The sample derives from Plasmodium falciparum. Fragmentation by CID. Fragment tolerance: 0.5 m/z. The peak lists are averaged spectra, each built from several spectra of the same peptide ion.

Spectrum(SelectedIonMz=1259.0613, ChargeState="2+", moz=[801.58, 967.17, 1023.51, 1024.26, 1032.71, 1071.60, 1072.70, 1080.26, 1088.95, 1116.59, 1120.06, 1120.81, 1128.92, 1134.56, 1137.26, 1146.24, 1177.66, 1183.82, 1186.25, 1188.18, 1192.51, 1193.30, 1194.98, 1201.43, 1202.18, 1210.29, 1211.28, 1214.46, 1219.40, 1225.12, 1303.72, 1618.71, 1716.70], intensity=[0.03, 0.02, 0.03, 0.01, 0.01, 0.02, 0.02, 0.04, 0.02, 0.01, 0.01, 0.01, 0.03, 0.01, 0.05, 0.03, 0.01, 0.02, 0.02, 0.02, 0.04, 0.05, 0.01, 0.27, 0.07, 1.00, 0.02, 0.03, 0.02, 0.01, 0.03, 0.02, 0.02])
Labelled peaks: y7 (801.58), y11 (1303.72), b10 (1214.46), b14 (1716.70), b18++ (1072.70), b20++ +IN (1186.25), b10-H3PO4 (1116.59), b14-H3PO4 (1618.71), b18-H3PO4++ (1023.51), b19-H3PO4++ (1080.26), b20-H3PO4++ (1137.26), parent-H3PO4++ (1210.29)
Proposed sequence: TRAS[Phospho]NNFNNDYSHDSNLLINK (prob. 0.50); T[Phospho]RASNNFNNDYSHDSNLLINK (prob. 0.30); TRASNNFNNDYS[Phospho]HDSNLLINK (prob. 0.05)
Positional isomers that this scan does not fully resolve.